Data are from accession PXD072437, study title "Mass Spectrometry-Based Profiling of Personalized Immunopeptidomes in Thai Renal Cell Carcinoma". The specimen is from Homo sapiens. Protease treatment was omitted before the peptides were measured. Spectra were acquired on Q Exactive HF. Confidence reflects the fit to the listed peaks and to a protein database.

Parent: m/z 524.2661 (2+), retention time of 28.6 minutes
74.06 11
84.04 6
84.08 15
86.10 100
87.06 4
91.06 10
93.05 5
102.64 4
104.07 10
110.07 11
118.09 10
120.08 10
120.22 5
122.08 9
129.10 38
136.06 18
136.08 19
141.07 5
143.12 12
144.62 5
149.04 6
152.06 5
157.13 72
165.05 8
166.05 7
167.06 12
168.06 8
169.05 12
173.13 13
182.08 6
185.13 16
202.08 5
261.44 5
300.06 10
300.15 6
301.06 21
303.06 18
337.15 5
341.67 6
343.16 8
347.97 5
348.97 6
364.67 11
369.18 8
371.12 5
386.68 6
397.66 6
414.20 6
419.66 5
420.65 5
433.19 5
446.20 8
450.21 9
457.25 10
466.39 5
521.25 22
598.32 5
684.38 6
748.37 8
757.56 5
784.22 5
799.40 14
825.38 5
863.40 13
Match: ALDNLARQM[Oxidation]
Certainty: 99%
Calculated mass: 1046.5179 Da; Mass error: -0.2 ppm; Explained intensity: 40%; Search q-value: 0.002; Species: Homo sapiens; Precursor neutral mass: 1046.518 Da; Order not fixed by the main ion series: A1-L2, R7-Q8
Peak identities:
ion	m/z
immonium L/I	86.10
a2	157.13
y4	521.25
b2	185.13
y7	863.40
y4-CH4SO	457.25
y3	450.21
y6	748.37
y1	166.05
b3	300.15
y6-CH4SO	684.38
b4	414.20
immonium Q-NH3	84.04
b6	598.32
y3-NH3	433.19
immonium N	87.06